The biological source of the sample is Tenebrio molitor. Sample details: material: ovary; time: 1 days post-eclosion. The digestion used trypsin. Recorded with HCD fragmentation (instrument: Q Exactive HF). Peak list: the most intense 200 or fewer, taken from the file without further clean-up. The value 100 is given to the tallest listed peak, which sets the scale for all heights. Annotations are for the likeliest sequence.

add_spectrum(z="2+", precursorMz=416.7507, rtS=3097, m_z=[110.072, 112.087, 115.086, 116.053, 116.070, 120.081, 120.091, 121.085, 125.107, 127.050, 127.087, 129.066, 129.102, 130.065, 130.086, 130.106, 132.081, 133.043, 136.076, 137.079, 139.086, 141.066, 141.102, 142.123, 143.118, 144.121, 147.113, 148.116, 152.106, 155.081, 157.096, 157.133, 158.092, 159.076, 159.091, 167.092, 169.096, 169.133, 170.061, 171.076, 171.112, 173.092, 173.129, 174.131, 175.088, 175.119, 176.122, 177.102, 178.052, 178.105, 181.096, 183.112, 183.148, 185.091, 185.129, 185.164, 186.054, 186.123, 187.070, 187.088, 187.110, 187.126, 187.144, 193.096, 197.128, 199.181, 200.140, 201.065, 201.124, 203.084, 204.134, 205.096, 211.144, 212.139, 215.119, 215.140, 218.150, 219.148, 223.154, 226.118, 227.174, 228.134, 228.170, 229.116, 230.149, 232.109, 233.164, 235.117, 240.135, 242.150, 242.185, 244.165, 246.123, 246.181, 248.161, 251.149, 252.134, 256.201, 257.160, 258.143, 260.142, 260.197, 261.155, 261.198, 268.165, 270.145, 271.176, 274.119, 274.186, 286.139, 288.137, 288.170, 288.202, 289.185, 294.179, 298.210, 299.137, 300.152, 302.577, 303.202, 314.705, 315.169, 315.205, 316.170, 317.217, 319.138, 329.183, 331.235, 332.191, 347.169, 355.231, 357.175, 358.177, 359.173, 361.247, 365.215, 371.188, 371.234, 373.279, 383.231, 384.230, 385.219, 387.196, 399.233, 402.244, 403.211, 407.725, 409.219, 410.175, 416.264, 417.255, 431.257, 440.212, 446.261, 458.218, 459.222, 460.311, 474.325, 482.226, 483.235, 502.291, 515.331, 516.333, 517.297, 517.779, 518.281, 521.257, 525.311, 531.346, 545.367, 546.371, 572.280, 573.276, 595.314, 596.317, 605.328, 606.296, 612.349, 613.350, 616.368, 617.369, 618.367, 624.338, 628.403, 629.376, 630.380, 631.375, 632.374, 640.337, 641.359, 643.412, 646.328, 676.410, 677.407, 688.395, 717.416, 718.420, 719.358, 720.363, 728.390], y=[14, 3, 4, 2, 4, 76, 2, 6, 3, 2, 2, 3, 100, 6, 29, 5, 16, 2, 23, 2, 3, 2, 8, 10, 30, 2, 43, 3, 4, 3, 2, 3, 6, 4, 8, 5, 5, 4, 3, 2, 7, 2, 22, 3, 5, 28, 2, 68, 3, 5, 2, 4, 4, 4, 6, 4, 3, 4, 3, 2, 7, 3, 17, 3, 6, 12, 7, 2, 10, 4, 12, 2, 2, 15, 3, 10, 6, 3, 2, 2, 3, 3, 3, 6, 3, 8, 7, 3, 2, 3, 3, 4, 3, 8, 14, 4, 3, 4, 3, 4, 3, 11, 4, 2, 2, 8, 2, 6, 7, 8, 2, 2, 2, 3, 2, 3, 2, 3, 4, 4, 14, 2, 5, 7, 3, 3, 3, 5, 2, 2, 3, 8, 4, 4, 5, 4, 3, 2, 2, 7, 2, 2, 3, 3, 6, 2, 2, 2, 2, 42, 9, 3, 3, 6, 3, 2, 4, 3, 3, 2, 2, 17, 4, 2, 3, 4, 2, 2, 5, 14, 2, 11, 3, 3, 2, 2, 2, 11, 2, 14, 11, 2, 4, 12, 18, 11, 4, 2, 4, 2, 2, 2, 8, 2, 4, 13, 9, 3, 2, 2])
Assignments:
y1 +K	147.11
y2 +T	248.16
y3 +I	361.25
y4 +L	474.33
y5 +A	545.37
y6 +M	676.41
b1 +(cam)-V	157.10
b2 +M	288.14
b3 +A	359.17
y1-NH3	130.09
y2-H2O	230.15
a1	129.10
a2	260.14
int. MAL	316.17
a1 iso1	130.11
y1 iso1	148.12
y5 iso1	546.37
y6 iso1	677.41
Hits: {"(cam)-VMALITK": "likely"}
Measured neutral mass: 831.487 Da